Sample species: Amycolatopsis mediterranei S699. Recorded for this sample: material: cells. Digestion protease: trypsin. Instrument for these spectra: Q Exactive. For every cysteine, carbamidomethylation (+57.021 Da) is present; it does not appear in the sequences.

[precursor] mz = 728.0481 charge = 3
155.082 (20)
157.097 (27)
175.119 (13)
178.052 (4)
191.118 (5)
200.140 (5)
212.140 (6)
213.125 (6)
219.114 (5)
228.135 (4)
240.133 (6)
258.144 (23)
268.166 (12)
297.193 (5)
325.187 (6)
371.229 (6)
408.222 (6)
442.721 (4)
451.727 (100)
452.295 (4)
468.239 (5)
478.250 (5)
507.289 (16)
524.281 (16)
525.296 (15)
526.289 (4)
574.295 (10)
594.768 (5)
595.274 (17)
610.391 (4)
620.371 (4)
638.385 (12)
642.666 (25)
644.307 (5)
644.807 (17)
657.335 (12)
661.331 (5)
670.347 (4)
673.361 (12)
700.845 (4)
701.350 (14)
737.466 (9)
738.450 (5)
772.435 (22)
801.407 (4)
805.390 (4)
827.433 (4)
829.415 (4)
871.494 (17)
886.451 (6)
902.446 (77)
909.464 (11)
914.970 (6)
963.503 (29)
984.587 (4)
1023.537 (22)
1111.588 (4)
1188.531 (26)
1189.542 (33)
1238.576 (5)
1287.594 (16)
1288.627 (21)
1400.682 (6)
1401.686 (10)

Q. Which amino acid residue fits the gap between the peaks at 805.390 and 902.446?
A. The distance between the peaks is 97.056, which fits the residue mass of proline (P), 97.053.

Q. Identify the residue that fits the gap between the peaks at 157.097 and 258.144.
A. A difference of 101.047 is observed; it matches threonine (T), residue mass 101.048.

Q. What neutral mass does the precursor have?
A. First m/z − 1.00728, then × 3: 2181.122 Da.

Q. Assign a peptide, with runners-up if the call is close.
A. GVTPGLGTVLVGNDPGSHSYVR
Posterior probability: 0.99
Alternative assignments: none found

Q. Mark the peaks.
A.
175.119	y1 +R
524.281	y4 +SYV
661.331	y5 +H
805.390	y7 +GS
902.446	y8 +P
451.727	y8 2+
1188.531	y11 +GND
594.768	y11 2+
1287.594	y12 +V
644.307	y12 2+
1400.682	y13 +L
700.845	y13 2+
829.415	y16 2+ +GTV
157.097	b2 +GV
258.144	b3 +T
525.296	b6 +PGL
442.721	y8-H2O 2+
240.133	b3-H2O
507.289	b6-H2O
155.082	PG internal
228.135	GLG internal
268.166	PGL internal
325.187	PGLG internal
371.229	LGTV internal
1189.542	y11 isotope
1401.686	y13 isotope

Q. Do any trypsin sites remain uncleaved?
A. Missed cleavages: none.